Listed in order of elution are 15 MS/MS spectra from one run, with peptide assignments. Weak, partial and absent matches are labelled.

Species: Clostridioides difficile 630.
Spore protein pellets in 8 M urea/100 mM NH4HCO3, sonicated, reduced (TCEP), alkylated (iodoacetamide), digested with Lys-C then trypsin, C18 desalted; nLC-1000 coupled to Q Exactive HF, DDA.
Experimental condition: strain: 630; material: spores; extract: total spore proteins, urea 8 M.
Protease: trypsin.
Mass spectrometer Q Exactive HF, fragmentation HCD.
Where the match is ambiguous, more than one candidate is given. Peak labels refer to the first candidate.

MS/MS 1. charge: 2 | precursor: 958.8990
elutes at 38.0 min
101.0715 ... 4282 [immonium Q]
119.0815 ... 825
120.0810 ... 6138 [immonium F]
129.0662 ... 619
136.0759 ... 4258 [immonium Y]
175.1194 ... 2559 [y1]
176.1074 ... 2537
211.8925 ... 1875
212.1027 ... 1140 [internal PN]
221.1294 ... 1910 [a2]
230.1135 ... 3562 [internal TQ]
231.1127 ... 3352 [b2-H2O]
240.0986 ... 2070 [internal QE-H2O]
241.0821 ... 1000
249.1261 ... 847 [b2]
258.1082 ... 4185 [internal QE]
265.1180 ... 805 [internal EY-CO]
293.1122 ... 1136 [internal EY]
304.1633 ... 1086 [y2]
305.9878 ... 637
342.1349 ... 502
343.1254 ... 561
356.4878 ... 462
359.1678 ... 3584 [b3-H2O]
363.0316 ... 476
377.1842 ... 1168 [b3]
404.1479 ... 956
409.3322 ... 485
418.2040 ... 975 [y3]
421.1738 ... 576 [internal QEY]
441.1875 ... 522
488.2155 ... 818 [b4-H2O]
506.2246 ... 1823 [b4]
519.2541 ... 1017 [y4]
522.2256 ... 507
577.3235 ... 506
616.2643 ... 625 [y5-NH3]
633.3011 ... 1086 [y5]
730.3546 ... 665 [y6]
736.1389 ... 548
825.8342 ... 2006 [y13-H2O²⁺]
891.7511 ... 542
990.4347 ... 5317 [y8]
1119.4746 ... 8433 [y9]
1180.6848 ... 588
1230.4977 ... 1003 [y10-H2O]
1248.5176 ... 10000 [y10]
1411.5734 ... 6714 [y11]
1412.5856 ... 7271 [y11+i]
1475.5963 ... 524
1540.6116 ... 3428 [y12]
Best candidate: FTQEYEED(-h2o)YPNTNER
Conf.: probable, 85%
Other possibilities: something else (unlikely, 15%)

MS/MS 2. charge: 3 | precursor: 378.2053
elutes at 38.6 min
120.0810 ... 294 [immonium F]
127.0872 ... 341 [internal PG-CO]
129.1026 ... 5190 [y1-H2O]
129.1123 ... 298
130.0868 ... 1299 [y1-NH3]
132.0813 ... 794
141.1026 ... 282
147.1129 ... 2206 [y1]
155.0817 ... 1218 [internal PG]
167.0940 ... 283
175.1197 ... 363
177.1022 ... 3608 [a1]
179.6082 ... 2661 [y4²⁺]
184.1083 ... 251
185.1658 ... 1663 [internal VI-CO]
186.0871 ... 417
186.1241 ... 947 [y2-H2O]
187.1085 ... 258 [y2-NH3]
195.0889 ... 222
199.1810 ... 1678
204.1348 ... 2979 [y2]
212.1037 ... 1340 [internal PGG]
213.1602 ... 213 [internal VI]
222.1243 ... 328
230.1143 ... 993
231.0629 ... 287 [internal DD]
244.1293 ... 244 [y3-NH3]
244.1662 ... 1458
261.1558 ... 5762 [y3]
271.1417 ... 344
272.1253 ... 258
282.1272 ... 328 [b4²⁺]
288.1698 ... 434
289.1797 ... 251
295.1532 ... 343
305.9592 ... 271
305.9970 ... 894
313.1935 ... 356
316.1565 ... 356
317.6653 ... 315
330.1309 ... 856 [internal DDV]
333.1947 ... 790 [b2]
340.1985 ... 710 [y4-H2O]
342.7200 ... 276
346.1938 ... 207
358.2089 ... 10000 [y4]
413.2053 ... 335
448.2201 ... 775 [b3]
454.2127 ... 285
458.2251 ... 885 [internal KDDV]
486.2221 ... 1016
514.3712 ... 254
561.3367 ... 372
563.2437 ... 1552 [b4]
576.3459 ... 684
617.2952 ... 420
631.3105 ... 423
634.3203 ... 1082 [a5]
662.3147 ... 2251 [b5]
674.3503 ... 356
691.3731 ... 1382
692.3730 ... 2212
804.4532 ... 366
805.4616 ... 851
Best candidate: (cam)-FKDDVIPGGK
Conf.: likely, 65%
Other possibilities: FK(cam)DDVIPGGK (unlikely, 10%); something else (unlikely, 25%)
Positional isomers that this scan does not fully resolve.

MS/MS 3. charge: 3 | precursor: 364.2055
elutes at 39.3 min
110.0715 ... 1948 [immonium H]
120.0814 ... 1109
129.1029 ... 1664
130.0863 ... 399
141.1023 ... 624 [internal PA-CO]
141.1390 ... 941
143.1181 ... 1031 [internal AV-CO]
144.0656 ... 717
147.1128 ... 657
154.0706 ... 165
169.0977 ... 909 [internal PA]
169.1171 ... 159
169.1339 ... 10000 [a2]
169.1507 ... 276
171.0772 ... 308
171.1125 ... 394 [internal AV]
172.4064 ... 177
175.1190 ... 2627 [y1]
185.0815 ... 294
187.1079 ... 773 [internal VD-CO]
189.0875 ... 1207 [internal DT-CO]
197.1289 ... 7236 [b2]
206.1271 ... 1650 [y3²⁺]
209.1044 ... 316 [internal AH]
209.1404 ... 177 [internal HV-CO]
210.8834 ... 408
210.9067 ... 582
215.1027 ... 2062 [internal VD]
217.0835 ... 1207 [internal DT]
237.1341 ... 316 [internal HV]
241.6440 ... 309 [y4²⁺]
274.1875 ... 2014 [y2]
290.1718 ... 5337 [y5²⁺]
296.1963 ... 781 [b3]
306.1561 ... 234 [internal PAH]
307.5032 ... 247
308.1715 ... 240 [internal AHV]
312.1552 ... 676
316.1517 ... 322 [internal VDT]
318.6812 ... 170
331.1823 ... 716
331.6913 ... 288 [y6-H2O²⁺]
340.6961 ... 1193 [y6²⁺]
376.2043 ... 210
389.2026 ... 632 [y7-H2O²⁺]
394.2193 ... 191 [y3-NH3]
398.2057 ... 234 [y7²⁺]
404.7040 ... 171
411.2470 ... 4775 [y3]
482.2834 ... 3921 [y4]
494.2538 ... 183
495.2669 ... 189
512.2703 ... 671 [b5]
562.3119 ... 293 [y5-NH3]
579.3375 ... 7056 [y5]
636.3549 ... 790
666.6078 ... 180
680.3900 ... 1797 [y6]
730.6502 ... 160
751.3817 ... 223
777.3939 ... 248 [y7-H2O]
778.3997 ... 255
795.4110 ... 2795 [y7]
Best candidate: (+26)-VAVDTPAHVR
Conf.: probable, 90%

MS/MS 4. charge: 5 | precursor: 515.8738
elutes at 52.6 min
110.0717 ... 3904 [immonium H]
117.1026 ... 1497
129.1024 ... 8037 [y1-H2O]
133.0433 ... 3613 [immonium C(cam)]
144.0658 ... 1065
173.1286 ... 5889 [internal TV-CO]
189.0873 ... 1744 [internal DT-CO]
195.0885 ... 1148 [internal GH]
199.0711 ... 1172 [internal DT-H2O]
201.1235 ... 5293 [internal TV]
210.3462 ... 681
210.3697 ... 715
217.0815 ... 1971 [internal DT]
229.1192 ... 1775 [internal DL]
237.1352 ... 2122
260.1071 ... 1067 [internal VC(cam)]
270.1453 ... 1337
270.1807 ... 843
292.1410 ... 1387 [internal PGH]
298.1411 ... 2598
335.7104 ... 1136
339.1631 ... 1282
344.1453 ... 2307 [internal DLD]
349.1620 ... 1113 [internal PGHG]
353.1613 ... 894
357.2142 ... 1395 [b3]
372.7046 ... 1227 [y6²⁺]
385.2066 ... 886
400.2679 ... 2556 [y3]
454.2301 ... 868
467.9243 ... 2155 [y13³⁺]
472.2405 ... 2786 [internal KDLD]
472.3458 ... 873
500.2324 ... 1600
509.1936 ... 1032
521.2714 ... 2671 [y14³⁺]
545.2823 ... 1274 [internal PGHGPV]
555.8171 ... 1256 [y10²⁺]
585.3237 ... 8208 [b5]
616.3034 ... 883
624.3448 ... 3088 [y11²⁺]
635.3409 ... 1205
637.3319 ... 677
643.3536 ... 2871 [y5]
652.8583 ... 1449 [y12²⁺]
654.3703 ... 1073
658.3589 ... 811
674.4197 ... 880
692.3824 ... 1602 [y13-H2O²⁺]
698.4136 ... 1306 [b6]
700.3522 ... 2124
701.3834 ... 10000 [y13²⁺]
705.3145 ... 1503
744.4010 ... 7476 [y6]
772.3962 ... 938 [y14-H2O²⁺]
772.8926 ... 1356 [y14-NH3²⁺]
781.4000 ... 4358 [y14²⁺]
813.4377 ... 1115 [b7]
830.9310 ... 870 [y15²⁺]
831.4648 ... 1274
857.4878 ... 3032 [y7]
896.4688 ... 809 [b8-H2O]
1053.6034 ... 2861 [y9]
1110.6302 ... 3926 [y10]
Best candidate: IKDLDIDTVC(cam)PGHGPVLTENPRK as its M+1 isotope
Conf.: confident, 98%

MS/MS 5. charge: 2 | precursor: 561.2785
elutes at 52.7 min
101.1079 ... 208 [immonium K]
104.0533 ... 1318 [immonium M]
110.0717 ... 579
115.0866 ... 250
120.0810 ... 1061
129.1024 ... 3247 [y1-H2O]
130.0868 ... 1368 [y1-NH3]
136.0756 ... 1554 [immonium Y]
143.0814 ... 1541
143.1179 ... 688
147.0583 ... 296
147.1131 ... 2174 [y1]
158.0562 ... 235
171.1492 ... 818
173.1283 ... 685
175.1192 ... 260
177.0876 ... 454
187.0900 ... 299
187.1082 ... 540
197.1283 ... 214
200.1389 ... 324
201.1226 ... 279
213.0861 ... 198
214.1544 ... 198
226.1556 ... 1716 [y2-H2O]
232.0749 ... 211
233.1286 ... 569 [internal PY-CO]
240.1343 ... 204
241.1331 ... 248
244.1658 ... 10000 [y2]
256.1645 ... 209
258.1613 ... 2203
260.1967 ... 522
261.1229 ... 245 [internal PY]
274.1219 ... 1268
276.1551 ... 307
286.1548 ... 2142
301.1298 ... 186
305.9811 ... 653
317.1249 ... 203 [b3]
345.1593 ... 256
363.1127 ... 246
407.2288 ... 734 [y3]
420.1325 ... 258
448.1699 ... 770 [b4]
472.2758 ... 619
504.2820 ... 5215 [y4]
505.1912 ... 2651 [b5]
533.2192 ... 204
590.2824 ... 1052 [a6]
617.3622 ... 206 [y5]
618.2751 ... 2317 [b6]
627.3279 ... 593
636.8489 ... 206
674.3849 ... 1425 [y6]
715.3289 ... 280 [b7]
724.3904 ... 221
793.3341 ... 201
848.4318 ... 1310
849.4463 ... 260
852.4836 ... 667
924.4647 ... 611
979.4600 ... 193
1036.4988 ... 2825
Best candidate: (cam)-AGMMGIPYPK
Conf.: likely, 70%
Other possibilities: something else (unlikely, 30%)

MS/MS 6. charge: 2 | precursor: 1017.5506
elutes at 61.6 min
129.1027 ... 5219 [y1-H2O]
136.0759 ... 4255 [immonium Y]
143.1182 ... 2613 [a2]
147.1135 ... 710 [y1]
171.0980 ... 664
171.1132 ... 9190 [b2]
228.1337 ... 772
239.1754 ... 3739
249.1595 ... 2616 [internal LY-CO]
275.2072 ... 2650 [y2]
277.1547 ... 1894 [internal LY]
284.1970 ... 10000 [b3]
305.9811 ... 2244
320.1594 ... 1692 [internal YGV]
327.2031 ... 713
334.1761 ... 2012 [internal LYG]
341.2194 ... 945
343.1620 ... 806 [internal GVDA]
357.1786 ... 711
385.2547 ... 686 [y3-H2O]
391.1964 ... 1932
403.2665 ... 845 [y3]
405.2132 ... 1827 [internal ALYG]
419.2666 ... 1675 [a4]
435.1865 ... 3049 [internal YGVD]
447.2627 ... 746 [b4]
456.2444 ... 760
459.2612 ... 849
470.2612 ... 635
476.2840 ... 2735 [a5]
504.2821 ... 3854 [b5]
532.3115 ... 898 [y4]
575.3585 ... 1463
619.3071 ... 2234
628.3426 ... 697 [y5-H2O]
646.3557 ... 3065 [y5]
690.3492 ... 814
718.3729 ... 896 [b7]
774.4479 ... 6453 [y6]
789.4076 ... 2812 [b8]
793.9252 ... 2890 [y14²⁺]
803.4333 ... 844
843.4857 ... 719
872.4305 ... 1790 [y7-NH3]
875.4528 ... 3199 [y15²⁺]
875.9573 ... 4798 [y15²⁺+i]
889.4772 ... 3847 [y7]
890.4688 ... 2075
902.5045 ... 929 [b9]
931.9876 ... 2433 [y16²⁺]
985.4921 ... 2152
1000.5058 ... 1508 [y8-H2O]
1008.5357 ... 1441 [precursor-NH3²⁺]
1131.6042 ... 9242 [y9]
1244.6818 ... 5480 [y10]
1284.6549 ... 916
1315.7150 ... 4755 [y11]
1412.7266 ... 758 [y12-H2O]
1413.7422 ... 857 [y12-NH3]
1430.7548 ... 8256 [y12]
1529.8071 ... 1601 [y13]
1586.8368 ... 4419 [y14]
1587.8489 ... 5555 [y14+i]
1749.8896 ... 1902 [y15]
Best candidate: VALYGVDALIEDKNEQKK as its M+1 isotope
Conf.: confident, 99%

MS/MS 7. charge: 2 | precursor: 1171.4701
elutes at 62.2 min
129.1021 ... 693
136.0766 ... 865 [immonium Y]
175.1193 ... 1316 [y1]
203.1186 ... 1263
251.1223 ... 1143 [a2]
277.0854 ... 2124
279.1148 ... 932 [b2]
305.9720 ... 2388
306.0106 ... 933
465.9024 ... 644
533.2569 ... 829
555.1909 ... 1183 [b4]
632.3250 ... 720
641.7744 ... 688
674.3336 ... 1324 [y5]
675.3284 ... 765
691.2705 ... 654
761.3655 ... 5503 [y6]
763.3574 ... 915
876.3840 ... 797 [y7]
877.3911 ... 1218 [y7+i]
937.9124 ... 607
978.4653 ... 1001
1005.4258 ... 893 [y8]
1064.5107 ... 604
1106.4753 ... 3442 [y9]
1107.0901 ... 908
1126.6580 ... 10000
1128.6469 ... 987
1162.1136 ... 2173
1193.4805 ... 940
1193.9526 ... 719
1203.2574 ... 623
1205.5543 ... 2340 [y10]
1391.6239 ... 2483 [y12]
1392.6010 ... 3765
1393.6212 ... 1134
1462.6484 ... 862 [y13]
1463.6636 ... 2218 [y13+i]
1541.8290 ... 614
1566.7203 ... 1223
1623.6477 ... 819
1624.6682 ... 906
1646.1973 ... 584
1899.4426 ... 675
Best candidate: FMEM(ox)YC(cam)AGEVTEDSPEC(cam)LR as its M+2 isotope
Conf.: probable, 95%

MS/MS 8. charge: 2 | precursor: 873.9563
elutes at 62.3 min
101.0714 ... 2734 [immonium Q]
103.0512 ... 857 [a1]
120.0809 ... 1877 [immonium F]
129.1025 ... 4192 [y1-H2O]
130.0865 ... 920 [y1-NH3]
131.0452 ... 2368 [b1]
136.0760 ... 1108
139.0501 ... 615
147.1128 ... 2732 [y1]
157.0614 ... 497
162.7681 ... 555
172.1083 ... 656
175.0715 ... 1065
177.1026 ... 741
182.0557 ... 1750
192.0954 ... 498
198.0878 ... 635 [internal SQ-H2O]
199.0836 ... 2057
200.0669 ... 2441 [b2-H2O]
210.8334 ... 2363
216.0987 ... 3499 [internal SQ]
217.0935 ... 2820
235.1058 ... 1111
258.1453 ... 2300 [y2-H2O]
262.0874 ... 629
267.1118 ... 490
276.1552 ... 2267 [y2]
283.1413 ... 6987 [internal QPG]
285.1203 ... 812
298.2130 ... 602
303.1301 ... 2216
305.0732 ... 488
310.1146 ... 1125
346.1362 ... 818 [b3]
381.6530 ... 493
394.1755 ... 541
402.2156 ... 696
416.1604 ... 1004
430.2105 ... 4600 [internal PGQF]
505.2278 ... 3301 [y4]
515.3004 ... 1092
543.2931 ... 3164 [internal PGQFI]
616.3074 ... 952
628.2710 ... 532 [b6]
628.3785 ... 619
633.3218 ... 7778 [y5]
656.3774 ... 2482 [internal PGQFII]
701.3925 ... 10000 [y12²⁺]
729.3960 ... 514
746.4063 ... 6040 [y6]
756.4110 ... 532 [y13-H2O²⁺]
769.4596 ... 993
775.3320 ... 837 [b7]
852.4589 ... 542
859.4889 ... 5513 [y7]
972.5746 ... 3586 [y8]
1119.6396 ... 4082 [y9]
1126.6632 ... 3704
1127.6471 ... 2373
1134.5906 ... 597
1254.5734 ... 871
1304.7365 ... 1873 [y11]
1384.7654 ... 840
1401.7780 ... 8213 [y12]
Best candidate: (carb)-SSQPGQFIIIKNDEK
Conf.: likely, 75%
Other possibilities: something else (unlikely, 25%)

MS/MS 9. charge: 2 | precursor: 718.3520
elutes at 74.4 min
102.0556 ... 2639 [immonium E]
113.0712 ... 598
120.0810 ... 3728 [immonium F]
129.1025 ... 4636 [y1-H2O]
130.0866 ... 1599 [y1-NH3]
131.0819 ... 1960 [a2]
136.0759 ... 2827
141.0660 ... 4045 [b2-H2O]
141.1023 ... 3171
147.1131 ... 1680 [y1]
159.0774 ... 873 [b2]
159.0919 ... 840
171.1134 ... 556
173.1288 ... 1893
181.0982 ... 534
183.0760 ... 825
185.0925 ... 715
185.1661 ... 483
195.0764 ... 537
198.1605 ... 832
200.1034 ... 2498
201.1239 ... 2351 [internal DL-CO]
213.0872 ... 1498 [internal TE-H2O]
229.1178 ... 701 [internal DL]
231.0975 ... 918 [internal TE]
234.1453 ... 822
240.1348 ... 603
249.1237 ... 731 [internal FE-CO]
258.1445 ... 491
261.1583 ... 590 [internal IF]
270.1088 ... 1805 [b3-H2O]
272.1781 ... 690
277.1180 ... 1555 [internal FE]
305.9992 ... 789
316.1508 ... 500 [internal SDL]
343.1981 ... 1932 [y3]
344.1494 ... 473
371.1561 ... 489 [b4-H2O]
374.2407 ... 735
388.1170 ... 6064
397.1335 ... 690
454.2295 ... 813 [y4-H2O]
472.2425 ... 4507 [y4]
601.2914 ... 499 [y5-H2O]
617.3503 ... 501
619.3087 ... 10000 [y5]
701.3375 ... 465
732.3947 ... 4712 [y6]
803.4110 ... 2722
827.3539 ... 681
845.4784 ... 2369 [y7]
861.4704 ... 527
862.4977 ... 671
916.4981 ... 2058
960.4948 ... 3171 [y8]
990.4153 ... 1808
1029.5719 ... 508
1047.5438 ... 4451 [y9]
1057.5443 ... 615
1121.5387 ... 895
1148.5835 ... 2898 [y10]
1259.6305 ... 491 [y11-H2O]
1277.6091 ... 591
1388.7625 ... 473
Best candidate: GTETSDLIFEN(-nh3)VK
Conf.: likely, 75%
Other possibilities: something else (unlikely, 25%)

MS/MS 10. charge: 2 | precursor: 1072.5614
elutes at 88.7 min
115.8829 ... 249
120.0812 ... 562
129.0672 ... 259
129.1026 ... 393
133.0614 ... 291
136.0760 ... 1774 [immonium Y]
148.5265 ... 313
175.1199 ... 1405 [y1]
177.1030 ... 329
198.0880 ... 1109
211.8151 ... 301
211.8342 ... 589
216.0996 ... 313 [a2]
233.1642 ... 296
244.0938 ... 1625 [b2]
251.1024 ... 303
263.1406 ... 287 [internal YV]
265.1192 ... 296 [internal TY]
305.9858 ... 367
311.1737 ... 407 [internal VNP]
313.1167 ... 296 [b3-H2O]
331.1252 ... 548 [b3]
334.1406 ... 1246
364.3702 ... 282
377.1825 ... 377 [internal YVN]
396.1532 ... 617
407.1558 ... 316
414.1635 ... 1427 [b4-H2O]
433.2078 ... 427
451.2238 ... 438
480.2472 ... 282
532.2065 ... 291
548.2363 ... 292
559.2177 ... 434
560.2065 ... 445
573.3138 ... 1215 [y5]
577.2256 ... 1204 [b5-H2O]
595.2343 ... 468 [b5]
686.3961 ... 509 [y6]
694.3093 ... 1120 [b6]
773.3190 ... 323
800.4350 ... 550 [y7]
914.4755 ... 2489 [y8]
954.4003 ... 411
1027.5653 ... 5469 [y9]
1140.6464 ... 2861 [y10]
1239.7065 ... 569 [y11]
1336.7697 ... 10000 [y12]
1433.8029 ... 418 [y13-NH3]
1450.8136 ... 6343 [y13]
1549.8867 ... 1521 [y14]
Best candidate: N(deam)QSTYVNPVILNNINNAVR
Conf.: probable, 85%
Other possibilities: NQ(deam)STYVNPVILNNINNAVR (unlikely, 10%)
Positional isomers that this scan does not fully resolve.

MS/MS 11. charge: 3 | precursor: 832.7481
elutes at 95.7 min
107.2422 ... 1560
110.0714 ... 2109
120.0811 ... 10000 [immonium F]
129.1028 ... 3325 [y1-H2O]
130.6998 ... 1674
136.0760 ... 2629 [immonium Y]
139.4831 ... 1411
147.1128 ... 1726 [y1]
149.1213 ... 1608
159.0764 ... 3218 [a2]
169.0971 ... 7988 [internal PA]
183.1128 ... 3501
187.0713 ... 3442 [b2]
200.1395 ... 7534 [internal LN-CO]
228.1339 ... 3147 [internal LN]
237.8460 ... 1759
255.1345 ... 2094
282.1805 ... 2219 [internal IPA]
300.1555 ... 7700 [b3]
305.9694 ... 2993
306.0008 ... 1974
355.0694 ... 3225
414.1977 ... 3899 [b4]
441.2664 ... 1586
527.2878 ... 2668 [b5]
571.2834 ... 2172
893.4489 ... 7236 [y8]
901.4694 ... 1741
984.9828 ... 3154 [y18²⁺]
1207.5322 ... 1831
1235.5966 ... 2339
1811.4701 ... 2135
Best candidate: DALNIPALTGMYVENPGADMFKK as its M+1 isotope
Conf.: probable, 90%

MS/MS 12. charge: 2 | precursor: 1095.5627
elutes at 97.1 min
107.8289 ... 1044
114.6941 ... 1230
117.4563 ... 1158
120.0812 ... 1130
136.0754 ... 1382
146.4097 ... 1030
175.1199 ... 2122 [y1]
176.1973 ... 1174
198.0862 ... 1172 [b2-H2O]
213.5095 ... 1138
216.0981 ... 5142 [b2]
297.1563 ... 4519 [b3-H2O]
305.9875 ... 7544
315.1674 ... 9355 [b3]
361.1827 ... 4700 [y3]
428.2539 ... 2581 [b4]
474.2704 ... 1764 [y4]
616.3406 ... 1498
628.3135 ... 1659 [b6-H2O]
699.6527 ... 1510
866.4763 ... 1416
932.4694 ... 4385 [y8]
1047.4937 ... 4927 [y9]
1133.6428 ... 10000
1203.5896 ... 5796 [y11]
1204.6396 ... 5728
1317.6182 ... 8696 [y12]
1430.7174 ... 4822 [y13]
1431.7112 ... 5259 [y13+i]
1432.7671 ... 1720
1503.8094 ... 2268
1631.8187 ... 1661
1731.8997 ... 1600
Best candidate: NTVIMSLLNGVDSEEIIGER as its M+1 isotope
Conf.: confident, 98%

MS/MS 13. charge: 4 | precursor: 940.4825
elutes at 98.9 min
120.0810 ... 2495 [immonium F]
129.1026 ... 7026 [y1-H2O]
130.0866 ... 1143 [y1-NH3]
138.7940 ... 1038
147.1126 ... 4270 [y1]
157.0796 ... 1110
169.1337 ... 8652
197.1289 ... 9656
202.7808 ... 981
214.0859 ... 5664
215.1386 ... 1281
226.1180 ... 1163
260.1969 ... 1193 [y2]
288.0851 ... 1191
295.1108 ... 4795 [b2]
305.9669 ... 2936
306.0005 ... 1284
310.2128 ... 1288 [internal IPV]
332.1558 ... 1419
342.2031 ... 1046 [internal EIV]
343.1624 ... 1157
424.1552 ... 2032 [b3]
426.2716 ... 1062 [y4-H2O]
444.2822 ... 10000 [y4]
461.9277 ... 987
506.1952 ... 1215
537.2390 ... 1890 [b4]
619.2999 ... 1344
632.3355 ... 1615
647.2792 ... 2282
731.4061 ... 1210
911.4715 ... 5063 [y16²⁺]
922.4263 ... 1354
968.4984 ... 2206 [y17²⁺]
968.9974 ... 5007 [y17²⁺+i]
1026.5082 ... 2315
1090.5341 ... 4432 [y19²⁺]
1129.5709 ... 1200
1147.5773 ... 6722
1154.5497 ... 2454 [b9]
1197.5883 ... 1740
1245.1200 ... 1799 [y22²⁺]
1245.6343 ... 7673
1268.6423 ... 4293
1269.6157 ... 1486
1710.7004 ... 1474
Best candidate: FM(ox)EIVNKFEIPVIEDNPYGDLRFEGETLPSLK as its M+3 isotope
Conf.: probable, 85%
Other possibilities: something else (unlikely, 15%)

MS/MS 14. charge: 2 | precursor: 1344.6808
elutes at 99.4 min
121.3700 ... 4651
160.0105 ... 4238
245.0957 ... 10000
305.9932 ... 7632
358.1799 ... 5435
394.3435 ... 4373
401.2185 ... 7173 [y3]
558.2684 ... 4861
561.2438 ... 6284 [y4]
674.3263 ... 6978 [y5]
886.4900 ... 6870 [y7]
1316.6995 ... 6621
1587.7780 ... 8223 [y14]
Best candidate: LAPMLAEM(ox)LISQGNTVDVIIC(cam)PER as its M+2 isotope
Conf.: unlikely, 35%
Other possibilities: LAPM(ox)LAEMLISQGNTVDVIIC(cam)PER as its M+2 isotope (unlikely, 25%); something else (possible, 40%)
Positional isomers that this scan does not fully resolve.

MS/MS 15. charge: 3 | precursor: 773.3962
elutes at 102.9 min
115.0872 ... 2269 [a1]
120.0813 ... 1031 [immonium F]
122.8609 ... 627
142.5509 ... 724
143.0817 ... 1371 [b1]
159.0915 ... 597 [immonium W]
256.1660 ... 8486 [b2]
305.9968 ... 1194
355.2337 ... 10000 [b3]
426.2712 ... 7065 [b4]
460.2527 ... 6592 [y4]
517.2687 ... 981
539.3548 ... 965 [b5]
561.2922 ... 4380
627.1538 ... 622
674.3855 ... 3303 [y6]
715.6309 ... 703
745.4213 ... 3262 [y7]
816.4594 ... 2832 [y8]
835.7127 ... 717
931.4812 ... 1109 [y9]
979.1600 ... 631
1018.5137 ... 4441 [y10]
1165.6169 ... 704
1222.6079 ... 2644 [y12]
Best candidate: (carb)-VIVAIGGWGAEGFSDAALTPTSR
Conf.: probable, 90%